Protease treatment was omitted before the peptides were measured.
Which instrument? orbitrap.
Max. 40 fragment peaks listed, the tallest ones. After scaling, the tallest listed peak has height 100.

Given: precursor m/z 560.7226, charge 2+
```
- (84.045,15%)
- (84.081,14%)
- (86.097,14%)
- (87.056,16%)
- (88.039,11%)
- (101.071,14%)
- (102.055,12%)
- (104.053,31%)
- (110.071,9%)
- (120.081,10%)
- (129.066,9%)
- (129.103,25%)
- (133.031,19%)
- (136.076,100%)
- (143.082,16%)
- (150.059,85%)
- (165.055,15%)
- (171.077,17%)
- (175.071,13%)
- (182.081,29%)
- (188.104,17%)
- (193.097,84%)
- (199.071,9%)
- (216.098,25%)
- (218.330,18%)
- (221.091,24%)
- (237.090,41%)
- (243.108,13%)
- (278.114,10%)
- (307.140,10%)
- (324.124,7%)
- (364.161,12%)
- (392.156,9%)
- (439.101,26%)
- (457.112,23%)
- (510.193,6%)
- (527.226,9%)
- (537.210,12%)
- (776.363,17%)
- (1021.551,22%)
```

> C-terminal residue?
It is methionine (M).

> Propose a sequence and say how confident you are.
GYGGGYGGQSSM
Probability: 99%

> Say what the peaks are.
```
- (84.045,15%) immonium Q-NH3
- (84.081,14%) n/a
- (86.097,14%) n/a
- (87.056,16%) n/a
- (88.039,11%) n/a
- (101.071,14%) immonium Q
- (102.055,12%) n/a
- (104.053,31%) immonium M
- (110.071,9%) n/a
- (120.081,10%) n/a
- (129.066,9%) n/a
- (129.103,25%) n/a
- (133.031,19%) n/a
- (136.076,100%) immonium Y
- (143.082,16%) n/a
- (150.059,85%) y1+
- (165.055,15%) n/a
- (171.077,17%) n/a
- (175.071,13%) internal-SS
- (182.081,29%) n/a
- (188.104,17%) internal-QS-CO
- (193.097,84%) a2+
- (199.071,9%) n/a
- (216.098,25%) internal-QS
- (218.330,18%) n/a
- (221.091,24%) b2+
- (237.090,41%) y2+
- (243.108,13%) internal-GGQ
- (278.114,10%) b3+
- (307.140,10%) n/a
- (324.124,7%) y3+
- (364.161,12%) a5+
- (392.156,9%) b5+
- (439.101,26%) n/a
- (457.112,23%) n/a
- (510.193,6%) n/a
- (527.226,9%) n/a
- (537.210,12%) b6-H2O+
- (776.363,17%) n/a
- (1021.551,22%) n/a
```

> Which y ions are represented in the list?
y1, y2 and y3.